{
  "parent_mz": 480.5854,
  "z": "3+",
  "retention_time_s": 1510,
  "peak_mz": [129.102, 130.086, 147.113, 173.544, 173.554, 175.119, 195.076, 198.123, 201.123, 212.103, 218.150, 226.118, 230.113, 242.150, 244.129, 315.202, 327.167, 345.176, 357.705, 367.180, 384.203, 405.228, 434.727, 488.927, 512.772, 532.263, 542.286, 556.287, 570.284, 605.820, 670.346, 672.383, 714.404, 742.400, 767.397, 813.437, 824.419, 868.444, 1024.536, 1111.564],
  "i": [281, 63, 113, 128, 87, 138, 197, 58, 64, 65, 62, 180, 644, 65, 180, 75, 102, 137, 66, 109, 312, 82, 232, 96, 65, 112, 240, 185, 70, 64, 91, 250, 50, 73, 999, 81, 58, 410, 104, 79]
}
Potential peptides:
#1 TQVSGVTPQHMVR (confidence 99%)
Modifications: none
Chemical formula: C60H102N20O19S
Calculated mass: 1438.7351 Da
Precursor mass error: -0.5 ppm
Source protein: Interferon-stimulated gene 20 kDa protein (Isg20, Q9JL16)
Residues: 54-66
Species: Mus musculus
Assignments: 175.119 [y1], 405.228 [y3], 542.286 [y4], 670.346 [y5], 767.397 [y6], 384.203 [y6++], 868.444 [y7], 434.727 [y7++], 1024.536 [y9], 512.772 [y9++], 1111.564 [y10], 556.287 [y10++], 605.820 [y11++], 230.113 [b2], 212.103 [b2-H2O], 198.123 [internal PQ-CO], 201.123 [internal VT], 226.118 [internal PQ], 244.129 [internal VSG], 327.167 [internal TPQ], 345.176 [internal SGVT]

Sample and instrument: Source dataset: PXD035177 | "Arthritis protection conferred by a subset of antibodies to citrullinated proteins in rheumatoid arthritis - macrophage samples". Origin (species): Mus musculus. Sample conditions: material: macrophage protein extract; treatment: LPS stimulation overnight; dose: 500 ng/ml LPS; extract: immunoprecipitation with biotinylated monoclonal antibody. The digesting enzyme was trypsin. MS instrument: Orbitrap Fusion Lumos | fragmentation: HCD.